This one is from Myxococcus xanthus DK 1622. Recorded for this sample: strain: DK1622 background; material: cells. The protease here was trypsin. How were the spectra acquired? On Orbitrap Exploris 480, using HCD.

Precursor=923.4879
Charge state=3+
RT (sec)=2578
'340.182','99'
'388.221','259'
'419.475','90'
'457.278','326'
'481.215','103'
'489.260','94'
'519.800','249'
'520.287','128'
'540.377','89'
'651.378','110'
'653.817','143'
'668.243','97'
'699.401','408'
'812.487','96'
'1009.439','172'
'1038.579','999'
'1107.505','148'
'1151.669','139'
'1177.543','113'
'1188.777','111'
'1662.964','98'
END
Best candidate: EVLPEYM[Oxidation]MPEVIAVLPELPLTPSGK
How sure: weak, 50%
Not ruled out: EVLPEYMM[Oxidation]PEVIAVLPELPLTPSGK - weak, 40%
Protein match: Non-ribosomal peptide synthetase (MXAN_4296, Q1D4F2) | Position in protein: 1000-1024 | Protein's organism: Myxococcus xanthus
Marked peaks, assuming the first: 388.221 [y4], 489.260 [y5], 519.800 [y10++], 668.243 [int PEYM[Oxidation]M], 699.401 [y7], 812.487 [y8], 1009.439 [b8], 1038.579 [y10], 1151.669 [y11], 1662.964 [y16]